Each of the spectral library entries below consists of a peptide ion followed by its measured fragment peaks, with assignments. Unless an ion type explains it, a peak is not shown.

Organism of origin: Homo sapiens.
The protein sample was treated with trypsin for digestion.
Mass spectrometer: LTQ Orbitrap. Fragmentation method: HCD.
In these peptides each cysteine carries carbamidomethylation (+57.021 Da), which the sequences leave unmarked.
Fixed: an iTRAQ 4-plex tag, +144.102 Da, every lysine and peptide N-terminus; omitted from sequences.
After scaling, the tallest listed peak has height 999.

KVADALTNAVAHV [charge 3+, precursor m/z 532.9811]
110.071 345 immonium H
145.109 78 tag ion
209.103 138 internal AH
209.156 94 b1 2+
237.134 54 y2-H2O
255.145 80 y2
258.690 72 b2 2+
294.209 199 b3 2+
351.722 999 b4 2+
387.241 281 b5 2+
443.783 98 b6 2+
485.301 163 b7-H2O 2+
496.287 40 y5
542.322 60 b8-H2O 2+
551.328 95 b8 2+
586.846 141 b9 2+
610.330 44 y6
702.438 142 b4
711.378 78 y7
773.475 134 b5
886.560 36 b6
Probability correct: 99%

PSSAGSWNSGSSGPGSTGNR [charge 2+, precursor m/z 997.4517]
145.109 467 tag ion
158.092 159 y1-NH3
242.162 287 b1
301.198 621 a2
311.182 184 b2-H2O
329.193 344 b2
346.182 227 y3
388.232 520 a3
398.215 989 b3-H2O
416.224 484 b3
447.232 376 y4
459.268 797 a4
469.251 999 b4-H2O
487.265 461 b4
534.263 271 y5
544.285 561 b5
603.320 251 a6
613.305 466 b6-H2O
631.319 462 b6
688.336 563 y7
745.356 305 y8
Probability correct: 99%